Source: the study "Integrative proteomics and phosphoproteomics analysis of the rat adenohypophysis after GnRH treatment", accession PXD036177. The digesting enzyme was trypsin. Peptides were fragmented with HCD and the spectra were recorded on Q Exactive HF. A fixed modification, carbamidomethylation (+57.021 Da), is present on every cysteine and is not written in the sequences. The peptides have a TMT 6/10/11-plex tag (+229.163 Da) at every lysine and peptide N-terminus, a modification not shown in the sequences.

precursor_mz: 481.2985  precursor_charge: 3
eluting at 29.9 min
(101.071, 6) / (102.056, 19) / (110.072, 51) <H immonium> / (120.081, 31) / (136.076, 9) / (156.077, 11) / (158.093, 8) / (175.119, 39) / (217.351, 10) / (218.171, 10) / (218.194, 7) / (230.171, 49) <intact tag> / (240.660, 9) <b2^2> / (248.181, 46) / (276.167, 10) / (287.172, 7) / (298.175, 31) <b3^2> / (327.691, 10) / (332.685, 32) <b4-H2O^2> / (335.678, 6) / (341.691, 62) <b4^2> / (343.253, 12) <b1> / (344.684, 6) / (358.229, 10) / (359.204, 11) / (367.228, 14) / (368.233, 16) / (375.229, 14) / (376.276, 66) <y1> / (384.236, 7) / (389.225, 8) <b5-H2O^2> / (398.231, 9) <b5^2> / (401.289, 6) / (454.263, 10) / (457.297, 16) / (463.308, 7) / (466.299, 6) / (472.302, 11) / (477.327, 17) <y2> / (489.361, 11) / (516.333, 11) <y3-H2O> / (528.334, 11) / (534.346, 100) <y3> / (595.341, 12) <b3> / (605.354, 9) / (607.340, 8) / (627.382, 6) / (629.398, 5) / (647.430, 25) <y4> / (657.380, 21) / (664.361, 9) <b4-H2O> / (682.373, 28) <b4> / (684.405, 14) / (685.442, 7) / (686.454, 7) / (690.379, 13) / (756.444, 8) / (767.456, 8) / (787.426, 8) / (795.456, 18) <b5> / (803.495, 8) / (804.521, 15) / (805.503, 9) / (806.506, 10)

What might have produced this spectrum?
LHN(+0.98)SLIGTK 99%